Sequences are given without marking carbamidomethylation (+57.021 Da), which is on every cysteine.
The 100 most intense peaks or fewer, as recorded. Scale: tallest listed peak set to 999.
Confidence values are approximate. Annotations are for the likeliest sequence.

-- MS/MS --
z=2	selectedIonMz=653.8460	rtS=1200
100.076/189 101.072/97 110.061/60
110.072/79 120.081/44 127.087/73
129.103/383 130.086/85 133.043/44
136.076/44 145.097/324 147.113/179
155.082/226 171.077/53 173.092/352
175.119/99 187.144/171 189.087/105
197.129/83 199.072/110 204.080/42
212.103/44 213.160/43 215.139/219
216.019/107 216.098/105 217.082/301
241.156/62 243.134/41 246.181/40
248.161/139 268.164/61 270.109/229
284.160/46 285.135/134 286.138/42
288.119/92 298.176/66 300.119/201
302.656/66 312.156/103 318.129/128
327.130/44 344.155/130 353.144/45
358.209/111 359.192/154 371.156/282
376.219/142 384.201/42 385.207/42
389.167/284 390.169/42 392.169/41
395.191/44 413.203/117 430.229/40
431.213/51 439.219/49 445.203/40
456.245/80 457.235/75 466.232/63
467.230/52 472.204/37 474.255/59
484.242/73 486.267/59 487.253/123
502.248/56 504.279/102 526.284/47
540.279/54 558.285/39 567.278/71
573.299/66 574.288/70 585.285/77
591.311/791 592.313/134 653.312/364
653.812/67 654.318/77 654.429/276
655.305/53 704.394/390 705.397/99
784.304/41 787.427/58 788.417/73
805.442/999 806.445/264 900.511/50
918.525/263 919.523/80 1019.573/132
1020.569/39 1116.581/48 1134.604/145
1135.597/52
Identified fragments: [(101.072, "immonium Q"), (129.103, "y_1-H2O"), (130.086, "y_1-NH3"), (145.097, "a_2"), (147.113, "y_1"), (155.082, "b_2-H2O"), (173.092, "b_2"), (187.144, "TL-CO internal"), (189.087, "TD-CO internal"), (197.129, "TL-H2O internal"), (199.072, "TD-H2O internal"), (215.139, "TL internal"), (216.098, "SQ internal"), (217.082, "TD internal"), (248.161, "y_2"), (270.109, "b_3-H2O"), (288.119, "b_3"), (300.119, "TDT-H2O internal"), (318.129, "TDT internal"), (344.155, "SQQ internal"), (358.209, "y_3-H2O"), (359.192, "y_3-NH3"), (371.156, "b_4-H2O"), (376.219, "y_3"), (389.167, "b_4"), (390.169, "b_4 iso1"), (430.229, "TISQ internal"), (431.213, "TDTL internal"), (445.203, "SQQT internal"), (474.255, "a_5"), (484.242, "b_5-H2O"), (486.267, "y_4-H2O"), (487.253, "y_4-NH3"), (502.248, "b_5"), (504.279, "y_4"), (573.299, "y_5-H2O"), (574.288, "y_5-NH3"), (585.285, "b_6-H2O"), (591.311, "y_5"), (592.313, "y_5 iso1"), (704.394, "y_6"), (705.397, "y_6 iso1"), (787.427, "y_7-H2O"), (788.417, "y_7-NH3"), (805.442, "y_7"), (806.445, "y_7 iso1"), (900.511, "y_8-H2O"), (918.525, "y_8"), (919.523, "y_8 iso1"), (1019.573, "y_9"), (1020.569, "y_9 iso1"), (1116.581, "y_10-H2O"), (1134.604, "y_10")]
First choice: ATDTLTISQQTK
Reliability: 0.99
Other candidates: n/a
Mods: none; Molecular formula: C54H95N15O22; Mass error: -0.1 ppm; Backbone bonds with an ion: 10 of 11; Protein match: Isocitrate dehydrogenase NAD (EmuJ_000537000, A0A068Y0S5); Precursor neutral mass: 1305.677 Da; Termini: one end was not made by the enzyme

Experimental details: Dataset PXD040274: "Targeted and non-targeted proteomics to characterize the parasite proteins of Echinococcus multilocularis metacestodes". Species of origin: Echinococcus multilocularis. Conditions of this sample: material: metacestode vesicle tissue; method: nanoLC C18, Q Exactive, data-dependent label-free. The protease here was trypsin. How were the ions fragmented? By HCD.